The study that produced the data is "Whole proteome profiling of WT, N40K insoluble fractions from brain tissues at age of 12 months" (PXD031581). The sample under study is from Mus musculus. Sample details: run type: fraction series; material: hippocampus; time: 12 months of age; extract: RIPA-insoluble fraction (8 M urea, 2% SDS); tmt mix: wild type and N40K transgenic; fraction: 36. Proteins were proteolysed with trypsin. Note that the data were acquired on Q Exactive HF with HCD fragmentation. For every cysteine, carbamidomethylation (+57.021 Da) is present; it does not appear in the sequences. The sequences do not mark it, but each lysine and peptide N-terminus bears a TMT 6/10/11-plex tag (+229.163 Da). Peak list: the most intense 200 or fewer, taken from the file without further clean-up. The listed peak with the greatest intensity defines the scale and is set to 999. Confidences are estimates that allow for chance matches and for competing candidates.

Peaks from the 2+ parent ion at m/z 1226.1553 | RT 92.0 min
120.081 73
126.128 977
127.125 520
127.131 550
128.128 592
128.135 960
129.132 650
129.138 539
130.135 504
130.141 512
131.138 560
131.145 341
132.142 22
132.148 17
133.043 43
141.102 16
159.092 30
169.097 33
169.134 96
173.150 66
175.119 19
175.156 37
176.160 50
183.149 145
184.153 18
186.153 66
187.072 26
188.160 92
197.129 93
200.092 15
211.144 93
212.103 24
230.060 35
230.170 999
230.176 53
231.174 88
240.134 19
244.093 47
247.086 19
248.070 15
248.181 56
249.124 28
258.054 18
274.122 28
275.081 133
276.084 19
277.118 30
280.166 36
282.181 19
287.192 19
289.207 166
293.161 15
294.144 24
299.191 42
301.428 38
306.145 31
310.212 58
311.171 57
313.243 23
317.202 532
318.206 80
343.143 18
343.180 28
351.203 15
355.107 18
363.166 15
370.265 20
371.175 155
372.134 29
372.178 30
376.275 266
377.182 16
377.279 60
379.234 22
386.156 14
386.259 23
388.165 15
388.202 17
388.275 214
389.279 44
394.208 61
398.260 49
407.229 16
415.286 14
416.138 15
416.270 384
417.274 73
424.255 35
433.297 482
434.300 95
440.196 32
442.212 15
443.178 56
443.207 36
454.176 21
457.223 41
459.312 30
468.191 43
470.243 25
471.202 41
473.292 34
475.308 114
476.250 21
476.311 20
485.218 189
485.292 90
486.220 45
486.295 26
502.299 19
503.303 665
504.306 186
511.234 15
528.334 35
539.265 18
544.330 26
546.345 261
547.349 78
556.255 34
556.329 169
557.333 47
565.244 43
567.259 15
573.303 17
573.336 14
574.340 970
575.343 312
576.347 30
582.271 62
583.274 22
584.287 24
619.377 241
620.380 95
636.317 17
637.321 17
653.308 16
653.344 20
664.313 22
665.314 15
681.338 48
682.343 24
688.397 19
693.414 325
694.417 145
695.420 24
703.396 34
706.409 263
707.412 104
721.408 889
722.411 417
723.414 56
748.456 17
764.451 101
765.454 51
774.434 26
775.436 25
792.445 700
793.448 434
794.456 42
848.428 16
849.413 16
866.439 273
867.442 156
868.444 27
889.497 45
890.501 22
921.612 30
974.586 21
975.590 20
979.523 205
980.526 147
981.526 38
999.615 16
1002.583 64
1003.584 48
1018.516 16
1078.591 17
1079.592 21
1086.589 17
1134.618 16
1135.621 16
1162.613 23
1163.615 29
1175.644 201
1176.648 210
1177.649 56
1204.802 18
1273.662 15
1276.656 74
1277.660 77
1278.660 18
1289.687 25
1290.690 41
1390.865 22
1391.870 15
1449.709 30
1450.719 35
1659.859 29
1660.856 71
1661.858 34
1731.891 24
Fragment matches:
230.17  cleaved tag
126.13  reporter ion
574.34  b(4)
128.14  reporter ion
721.41  b(5)
792.45  b(6)
503.30  b(3)
129.13  reporter ion
128.13  reporter ion
131.14  reporter ion
127.13  reporter ion
129.14  reporter ion
317.20  b(1)
127.13  reporter ion
130.14  reporter ion
130.14  reporter ion
433.30  y(2)
793.45  b(6) M+1
722.41  b(5) M+1
416.27  b(2)
131.15  reporter ion
693.41  a(5)
575.34  b(4) M+1
866.44  y(5)
376.28  y(1)
706.41  y(4)
546.35  a(4)
619.38  y(3)
388.28  a(2)
1176.65  y(8) M+1
979.52  y(6)
1175.64  y(8)
485.22  internal PICN
504.31  b(3) M+1
556.33  b(4)-H2O
289.21  a(1)
867.44  y(5) M+1
371.18  internal PIC
980.53  y(6) M+1
183.15  internal PI-CO
694.42  a(5) M+1
275.08  internal CN
475.31  a(3)
707.41  y(4) M+1
764.45  a(6)
169.13  internal PV-CO
620.38  y(3) M+1
434.30  y(2) M+1
197.13  internal PV
211.14  internal PI
485.29  b(3)-H2O
231.17  cleaved tag M+1
318.21  b(1) M+1
547.35  a(4) M+1
1277.66  b(10) M+1
1276.66  b(10)
120.08  Imm-F
417.27  b(2) M+1
1002.58  b(8)
582.27  internal PICNP
377.28  y(1) M+1
310.21  internal PVL
311.17  internal NPV
723.41  b(5) M+2
1177.65  y(8) M+2
765.45  a(6) M+1
398.26  b(2)-H2O
1003.58  b(8) M+1
681.34  internal PICNPV
557.33  b(4)-H2O M+1
486.22  internal PICN M+1
889.50  b(7)
389.28  a(2) M+1
133.04  Imm-C(cam)
794.46  b(6) M+2
471.20  internal CNPV
981.53  y(6) M+2
424.26  internal NPVL
230.06  internal CS-H2O
1450.72  y(10) M+1
703.40  b(5)-H2O
169.10  internal AP
306.15  internal SAF
576.35  b(4) M+2
1449.71  y(10)
159.09  Imm-W
372.18  internal PIC M+1
372.13  internal CNP
1163.62  b(9) M+1
1659.86  y(12)
274.12  internal IC
868.44  y(5) M+2
774.43  b(6)-H2O
486.30  b(3)-H2O M+1
775.44  b(6)-H2O M+1
1289.69  y(9)
470.24  internal PVLC
682.34  internal PICNPV M+1
212.10  internal NP
695.42  a(5) M+2
1162.61  b(9)
583.27  internal PICNP M+1
890.50  b(7) M+1
132.14  reporter ion M+1
1079.59  y(7) M+1
974.59  a(8)
476.31  a(3) M+1
975.59  a(8) M+1
247.09  internal CN-CO
276.08  internal CN M+1
282.18  internal API
688.40  y(4)-H2O
1278.66  b(10) M+2
184.15  internal PI-CO M+1
1078.59  y(7)
132.15  reporter ion M+1
849.41  y(5)-NH3
377.18  internal SAFA
141.10  internal AP-CO
1134.62  a(9)
1135.62  a(9) M+1
848.43  y(5)-H2O
1018.52  y(16)²⁺
388.17  internal ICN
248.07  internal CS
442.21  internal APIC
415.29  y(2)-H2O
Plausible peptides:
* SVSAFAPICNPVLCSWGK (0.99)
Modifications: only the fixed ones
Chemical formula: C105[13C]8H177N25[15N]2O29S2
Theoretical neutral mass: 2450.2856 Da
Precursor mass error: +4.3 ppm
Organism: Mus musculus